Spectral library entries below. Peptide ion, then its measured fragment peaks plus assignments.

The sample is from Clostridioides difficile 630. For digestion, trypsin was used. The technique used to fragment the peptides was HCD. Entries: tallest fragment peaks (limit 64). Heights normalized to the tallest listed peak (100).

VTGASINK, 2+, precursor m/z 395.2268
111.092: 5
118.087: 8
128.071: 2
128.098: 2
128.107: 34
129.066: 1 (int. GA)
129.102: 19 (y1-H2O)
130.086: 2 (y1-NH3)
130.972: 1
131.082: 1 (int. TG-CO)
138.091: 8
141.066: 2 (int. TG-H2O)
146.081: 13
147.113: 9 (y1)
155.118: 8
159.076: 11 (int. TG)
173.129: 58 (a2)
183.113: 5 (b2-H2O)
198.087: 3 (int. GAS-H2O)
201.124: 24 (b2)
202.108: 1
209.092: 5
216.098: 10 (int. GAS)
220.118: 100
226.118: 12
228.134: 1 (int. IN)
230.113: 5 (int. TGA)
239.089: 3
240.134: 5 (b3-H2O)
243.145: 6 (y2-H2O)
244.130: 12 (y2-NH3)
261.156: 58 (y2)
262.134: 2
262.165: 42
280.139: 13
283.176: 6
297.062: 2
299.136: 8
301.186: 6 (a4)
309.120: 2
311.171: 8 (b4-H2O)
315.167: 2 (int. SIN)
316.151: 2
317.147: 5 (int. TGAS)
329.181: 2 (b4)
345.695: 3 (y7++)
357.214: 2 (y3-NH3)
374.240: 10 (y3)
384.224: 2
402.235: 1
412.220: 7
430.229: 2
461.273: 17 (y4)
532.312: 10 (y5)
571.315: 2 (y6-H2O)
572.314: 3
589.258: 2
589.331: 71 (y6)
589.426: 2
672.368: 3 (y7-H2O)
690.378: 59 (y7)
690.498: 2
700.365: 5
767.811: 1
Match confidence: 99%

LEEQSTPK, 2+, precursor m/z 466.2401
101.071: 2 (imm Q)
102.055: 11 (imm E)
118.086: 2
129.066: 3
129.102: 7 (y1-H2O)
130.087: 2 (y1-NH3)
147.113: 5 (y1)
149.045: 2
151.043: 2
157.133: 3
167.055: 12
168.055: 7
169.052: 8
197.128: 6
215.119: 3
215.139: 63 (a2)
223.064: 2
225.041: 2
225.061: 3
226.156: 10 (y2-H2O)
227.040: 3
240.098: 9 (int. EQ-H2O)
241.081: 3
243.134: 23 (b2)
244.140: 3
244.165: 44 (y2)
258.107: 3 (int. EQ)
299.136: 2
327.129: 2
342.019: 2
343.014: 3
344.015: 7
345.014: 2
345.214: 12 (y3)
360.030: 18
361.026: 56
362.027: 100
362.217: 6
363.024: 46
369.141: 3
379.196: 3
396.227: 2
410.166: 5
428.177: 3
431.087: 2
432.088: 23
432.250: 10 (y4)
433.085: 16
438.162: 3
456.172: 2
539.209: 2
542.291: 3 (y5-H2O)
543.279: 6 (y5-NH3)
557.215: 2
560.303: 11 (y5)
653.325: 2
671.336: 11 (y6-H2O)
672.329: 2
689.347: 65 (y6)
746.340: 2
782.363: 2
800.380: 8 (y7-H2O)
801.372: 2
818.389: 42 (y7)
Match confidence: 99%